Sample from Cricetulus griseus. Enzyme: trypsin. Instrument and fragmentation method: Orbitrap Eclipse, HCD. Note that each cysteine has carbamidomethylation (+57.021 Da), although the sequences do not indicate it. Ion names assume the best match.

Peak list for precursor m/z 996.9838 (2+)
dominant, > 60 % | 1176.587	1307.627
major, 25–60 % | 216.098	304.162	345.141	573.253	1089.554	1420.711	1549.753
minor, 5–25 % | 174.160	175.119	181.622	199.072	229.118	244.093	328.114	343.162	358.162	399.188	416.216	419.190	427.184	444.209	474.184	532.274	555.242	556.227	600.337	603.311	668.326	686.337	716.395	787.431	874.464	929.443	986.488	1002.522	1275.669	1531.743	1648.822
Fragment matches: y1 at 175.119; b2-NH3 at 199.072; b2 at 216.098; internal EV at 229.118; internal NE at 244.093; y2 at 304.162; b3-NH3 at 328.114; internal NEV at 343.162; b3 at 345.141; internal EVE at 358.162; a4 at 416.216; y3 at 419.190; b4-NH3 at 427.184; b4 at 444.209; y4 at 532.274; b5-H2O at 555.242; b5-NH3 at 556.227; b5 at 573.253; y5 at 603.311; b6-H2O at 668.326; b6 at 686.337; y6 at 716.395; y7 at 787.431; y8 at 874.464; y9 at 1002.522; y10 at 1089.554; y11 at 1176.587; y12 at 1307.627; y13 at 1420.711; y14-H2O at 1531.743; y14 at 1549.753; y15 at 1648.822
Assignment: TNEVEIMSSQSALALDER
Conf.: high, 99%
Modified residues: none
Elemental formula: C81H137N23O33S
Theoretical neutral mass: 1991.9470 Da
Explained intensity: 92%
Backbone bonds with an ion: 16 of 17
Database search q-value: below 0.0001
Observed mass: 1991.953 Da
Order taken from the database: T1-N2